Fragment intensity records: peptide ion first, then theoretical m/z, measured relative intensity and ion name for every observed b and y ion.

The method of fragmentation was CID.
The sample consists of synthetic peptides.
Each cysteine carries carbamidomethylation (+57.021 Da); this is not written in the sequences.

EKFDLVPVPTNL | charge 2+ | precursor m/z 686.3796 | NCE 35
246.145 4 y2
347.193 1 y3
444.245 81 y4
464.761 1 b8^2
520.240 1 b4
543.314 3 y5
563.811 5 b10^2
620.832 42 b11^2
621.858 18 y11^2
633.324 6 b5
640.366 56 y6
732.393 49 b6
829.445 4 b7
928.514 100 b8
1025.567 1 b9
1126.614 7 b10

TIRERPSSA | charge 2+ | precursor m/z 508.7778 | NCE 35
177.087 16 y2
215.139 21 b2
250.645 1 b4^2
264.119 3 y3
328.696 77 b5^2
361.172 67 y4
371.240 33 b3
377.222 3 b6^2
401.712 37 y7^2
420.738 34 b7^2
458.254 31 y8^2
464.254 93 b8^2
517.273 100 y5
646.315 90 y6
656.384 57 b5
753.437 1 b6
802.417 3 y7
927.501 3 b8

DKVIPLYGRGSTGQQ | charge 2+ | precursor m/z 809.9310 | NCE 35
244.129 2 b2
343.198 6 b3
456.282 25 b4
582.294 3 y11^2
638.836 3 y12^2
666.419 2 b6
736.896 9 b14^2
752.418 17 y14^2
790.380 10 y8
829.482 4 b7
953.444 7 y9
1042.604 2 b9
1066.528 3 y10
1163.580 100 y11
1186.658 1 b11
1276.664 14 y12
1375.733 5 y13

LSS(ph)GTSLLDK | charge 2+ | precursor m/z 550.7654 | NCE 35
201.123 37 b2
262.140 38 y2
288.174 5 y5^2
338.697 4 y6^2
367.208 4 y7^2
368.122 20 b3
375.224 45 y3
425.143 7 b4
450.707 18 y8^2
488.308 30 y4
494.223 49 y9^2
526.191 18 b5
575.340 61 y5
613.223 1 b6
676.388 20 y6
726.307 7 b7
733.409 69 y7
839.391 9 b8
900.407 100 y8
954.418 20 b9
987.439 36 y9

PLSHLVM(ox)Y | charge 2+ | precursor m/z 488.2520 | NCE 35
182.081 9 y1
211.144 3 b2
274.663 1 b5^2
298.176 2 b3
324.197 8 b6^2
329.117 31 y2
397.715 100 b7^2
428.185 8 y3
435.235 5 b4
541.269 3 y4
548.319 12 b5
647.388 34 b6
678.328 1 y5
765.360 9 y6
794.423 18 b7
878.444 2 y7

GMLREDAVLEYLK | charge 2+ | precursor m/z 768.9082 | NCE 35
260.197 9 y2
423.260 27 y3
436.718 1 b8^2
458.254 6 b4
493.260 5 b9^2
552.303 15 y4
557.782 12 b10^2
587.297 5 b5
618.335 3 y10^2
639.313 13 b11^2
665.387 20 y5
674.877 2 y11^2
695.855 1 b12^2
702.324 49 b6
740.397 3 y12^2
773.361 7 b7
835.492 32 y7
872.429 47 b8
950.519 5 y8
985.514 36 b9
1079.562 8 y9
1114.556 100 b10
1277.620 54 b11
1390.703 40 b12

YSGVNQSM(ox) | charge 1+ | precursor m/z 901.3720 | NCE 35
253.085 2 y2
308.124 1 b3
381.144 21 y3
407.193 10 b4
495.187 100 y4
521.235 30 b5
594.255 9 y5
649.294 99 b6
651.277 88 y6
736.326 89 b7
738.309 18 y7

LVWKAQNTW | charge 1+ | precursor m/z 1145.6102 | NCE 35
399.239 8 b3
420.188 1 y3
527.334 17 b4
548.246 2 y4
598.371 42 b5
619.283 6 y5
726.430 46 b6
747.378 44 y6
840.473 52 b7
933.458 100 y7
941.520 83 b8
1032.526 2 y8